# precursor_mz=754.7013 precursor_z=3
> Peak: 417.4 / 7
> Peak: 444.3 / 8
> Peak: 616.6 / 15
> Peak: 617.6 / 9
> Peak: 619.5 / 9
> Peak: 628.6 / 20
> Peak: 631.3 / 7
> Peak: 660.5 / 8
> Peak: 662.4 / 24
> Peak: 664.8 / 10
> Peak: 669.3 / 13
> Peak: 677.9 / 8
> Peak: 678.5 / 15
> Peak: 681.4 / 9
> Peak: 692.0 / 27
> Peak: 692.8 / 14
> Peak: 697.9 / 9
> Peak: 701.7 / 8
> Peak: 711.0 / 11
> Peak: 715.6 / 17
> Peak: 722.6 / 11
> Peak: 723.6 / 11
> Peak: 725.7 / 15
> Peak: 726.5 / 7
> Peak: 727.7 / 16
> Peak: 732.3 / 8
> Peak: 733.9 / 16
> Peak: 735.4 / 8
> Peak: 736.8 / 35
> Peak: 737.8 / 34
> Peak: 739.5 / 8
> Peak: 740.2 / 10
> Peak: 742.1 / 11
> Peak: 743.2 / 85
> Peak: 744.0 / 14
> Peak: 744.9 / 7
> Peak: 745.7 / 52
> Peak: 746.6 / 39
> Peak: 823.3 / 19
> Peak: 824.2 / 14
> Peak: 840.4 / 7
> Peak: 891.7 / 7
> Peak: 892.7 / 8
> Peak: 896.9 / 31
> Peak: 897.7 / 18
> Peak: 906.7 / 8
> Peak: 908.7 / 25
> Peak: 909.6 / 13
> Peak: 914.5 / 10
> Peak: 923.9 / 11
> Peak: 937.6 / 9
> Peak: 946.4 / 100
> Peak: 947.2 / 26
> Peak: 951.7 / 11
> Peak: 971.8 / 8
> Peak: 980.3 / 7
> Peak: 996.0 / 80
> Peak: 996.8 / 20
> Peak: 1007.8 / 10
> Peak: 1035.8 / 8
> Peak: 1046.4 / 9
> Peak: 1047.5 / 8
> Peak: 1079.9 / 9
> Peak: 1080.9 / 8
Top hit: NGTVVM[+15.9949]GVQHTDVYEQAIER
Est. probability: 0.99
Formula: C95H152N28O34S
Backbone bonds with an ion: 11 of 19
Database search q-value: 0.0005
Residues whose order the peaks leave open: N1-G2, G7-D12, Q16-A17, E19-R20
Interpreted peaks:
> Peak: 417.4 / 7 [y3]
> Peak: 444.3 / 8 [unassigned]
> Peak: 616.6 / 15 [y5]
> Peak: 617.6 / 9 [unassigned]
> Peak: 619.5 / 9 [unassigned]
> Peak: 628.6 / 20 [b12++]
> Peak: 631.3 / 7 [y16+++]
> Peak: 660.5 / 8 [unassigned]
> Peak: 662.4 / 24 [unassigned]
> Peak: 664.8 / 10 [unassigned]
> Peak: 669.3 / 13 [unassigned]
> Peak: 677.9 / 8 [b13++]
> Peak: 678.5 / 15 [unassigned]
> Peak: 681.4 / 9 [unassigned]
> Peak: 692.0 / 27 [unassigned]
> Peak: 692.8 / 14 [unassigned]
> Peak: 697.9 / 9 [unassigned]
> Peak: 701.7 / 8 [unassigned]
> Peak: 711.0 / 11 [unassigned]
> Peak: 715.6 / 17 [unassigned]
> Peak: 722.6 / 11 [unassigned]
> Peak: 723.6 / 11 [unassigned]
> Peak: 725.7 / 15 [unassigned]
> Peak: 726.5 / 7 [unassigned]
> Peak: 727.7 / 16 [unassigned]
> Peak: 732.3 / 8 [unassigned]
> Peak: 733.9 / 16 [unassigned]
> Peak: 735.4 / 8 [unassigned]
> Peak: 736.8 / 35 [unassigned]
> Peak: 737.8 / 34 [unassigned]
> Peak: 739.5 / 8 [unassigned]
> Peak: 740.2 / 10 [unassigned]
> Peak: 742.1 / 11 [unassigned]
> Peak: 743.2 / 85 [unassigned]
> Peak: 744.0 / 14 [unassigned]
> Peak: 744.9 / 7 [unassigned]
> Peak: 745.7 / 52 [y6]
> Peak: 746.6 / 39 [unassigned]
> Peak: 823.3 / 19 [y14++]
> Peak: 824.2 / 14 [unassigned]
> Peak: 840.4 / 7 [unassigned]
> Peak: 891.7 / 7 [y7-NH3]
> Peak: 892.7 / 8 [unassigned]
> Peak: 896.9 / 31 [y15++]
> Peak: 897.7 / 18 [unassigned]
> Peak: 906.7 / 8 [unassigned]
> Peak: 908.7 / 25 [y7]
> Peak: 909.6 / 13 [y7 isotope]
> Peak: 914.5 / 10 [unassigned]
> Peak: 923.9 / 11 [unassigned]
> Peak: 937.6 / 9 [unassigned]
> Peak: 946.4 / 100 [y16++]
> Peak: 947.2 / 26 [unassigned]
> Peak: 951.7 / 11 [unassigned]
> Peak: 971.8 / 8 [unassigned]
> Peak: 980.3 / 7 [b18++]
> Peak: 996.0 / 80 [y17++]
> Peak: 996.8 / 20 [unassigned]
> Peak: 1007.8 / 10 [y8]
> Peak: 1035.8 / 8 [unassigned]
> Peak: 1046.4 / 9 [y18++]
> Peak: 1047.5 / 8 [unassigned]
> Peak: 1079.9 / 9 [unassigned]
> Peak: 1080.9 / 8 [unassigned]

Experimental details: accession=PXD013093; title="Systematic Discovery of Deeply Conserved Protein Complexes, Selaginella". Taxonomy: Selaginella moellendorffii. The peptides result from digestion with trypsin. The spectra were recorded on Orbitrap Fusion Lumos. Low-resolution MS/MS; allow 0.5 m/z on fragment masses.